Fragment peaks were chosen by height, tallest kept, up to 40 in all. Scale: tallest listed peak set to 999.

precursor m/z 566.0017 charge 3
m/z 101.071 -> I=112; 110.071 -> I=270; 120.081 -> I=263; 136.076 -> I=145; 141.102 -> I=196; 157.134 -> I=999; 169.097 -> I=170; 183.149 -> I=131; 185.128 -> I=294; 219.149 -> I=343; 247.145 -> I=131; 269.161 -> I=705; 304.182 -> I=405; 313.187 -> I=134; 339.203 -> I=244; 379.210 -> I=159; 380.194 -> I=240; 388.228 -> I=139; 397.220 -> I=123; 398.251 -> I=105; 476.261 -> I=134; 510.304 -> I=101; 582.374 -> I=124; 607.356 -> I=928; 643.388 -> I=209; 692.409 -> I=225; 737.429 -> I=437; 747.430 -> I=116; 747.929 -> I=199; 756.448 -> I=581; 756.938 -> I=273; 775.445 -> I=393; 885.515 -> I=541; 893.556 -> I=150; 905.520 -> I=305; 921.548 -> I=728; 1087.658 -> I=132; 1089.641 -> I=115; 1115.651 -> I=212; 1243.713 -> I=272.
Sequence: AIQLRPLEPAPIQHL
Chance of being right: 99%
Also possible: none close
Modifications: none | Chemical formula: C78H130N22O20 | Monoisotopic mass: 1694.9832 Da | Mass error: +0.1 ppm | Intensity explained: 67% | Bond coverage: 8 of 14 | Observed mass: 1694.983 Da | Peptide ends: one end was not made by the enzyme | Order taken from the database: A1-I2, L4-R5, P6-E8, P9-A10, H14-L15
Ion assignments:
269.161 → y2
397.220 → y3
510.304 → y4
607.356 → y5
304.182 → y5++
775.445 → y7
388.228 → y7++
692.409 → y12++
185.128 → b2
313.187 → b3
582.374 → b5
921.548 → b8
1089.641 → b10
379.210 → y3-H2O
380.194 → y3-NH3
247.145 → y4-NH3++
747.430 → y13-H2O++
747.929 → y13-NH3++
157.134 → a2
893.556 → a8
141.102 → int. PA-CO
169.097 → int. PA
339.203 → int. PIQ
398.251 → int. QLR
476.261 → int. PIQH
101.071 → Q immonium
110.071 → H immonium

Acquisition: This one is from Arabidopsis thaliana. The digesting enzyme was trypsin. Acquisition: HCD on Orbitrap Fusion.